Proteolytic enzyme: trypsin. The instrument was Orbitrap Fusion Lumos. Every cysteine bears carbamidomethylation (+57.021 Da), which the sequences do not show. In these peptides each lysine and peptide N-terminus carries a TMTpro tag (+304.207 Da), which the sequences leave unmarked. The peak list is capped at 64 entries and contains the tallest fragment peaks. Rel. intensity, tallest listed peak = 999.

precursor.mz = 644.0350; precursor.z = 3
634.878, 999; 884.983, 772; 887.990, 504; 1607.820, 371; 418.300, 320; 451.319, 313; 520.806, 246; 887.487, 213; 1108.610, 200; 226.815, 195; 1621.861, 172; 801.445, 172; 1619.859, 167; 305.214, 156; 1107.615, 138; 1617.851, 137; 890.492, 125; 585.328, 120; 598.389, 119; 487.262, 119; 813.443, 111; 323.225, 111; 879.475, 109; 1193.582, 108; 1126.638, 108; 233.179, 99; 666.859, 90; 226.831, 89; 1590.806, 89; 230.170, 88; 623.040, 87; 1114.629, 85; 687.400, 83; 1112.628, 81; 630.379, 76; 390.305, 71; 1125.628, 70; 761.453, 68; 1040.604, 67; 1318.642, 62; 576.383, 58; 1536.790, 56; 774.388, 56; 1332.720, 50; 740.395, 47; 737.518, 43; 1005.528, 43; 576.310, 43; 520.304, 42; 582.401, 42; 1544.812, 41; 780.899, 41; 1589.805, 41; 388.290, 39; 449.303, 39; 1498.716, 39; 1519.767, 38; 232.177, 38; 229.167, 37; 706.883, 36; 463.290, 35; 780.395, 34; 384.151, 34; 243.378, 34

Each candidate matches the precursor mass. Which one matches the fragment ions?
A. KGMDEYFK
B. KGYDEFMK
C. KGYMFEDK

A
Totals of matched b and y ions: 14 for A, 5 for B and 5 for C.

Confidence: very high, 99%
Identified fragments: 305.214 [whole tag]; 451.319 [y1]; 463.290 [b3 2+]; 520.806 [b4 2+]; 585.328 [b5 2+]; 598.389 [y2]; 666.859 [b6 2+]; 737.518 [b1]; 740.395 [b7 2+]; 761.453 [y3]; 890.492 [y4]; 1005.528 [y5]; 1040.604 [b4]; 1193.582 [y7]; 1332.720 [b6]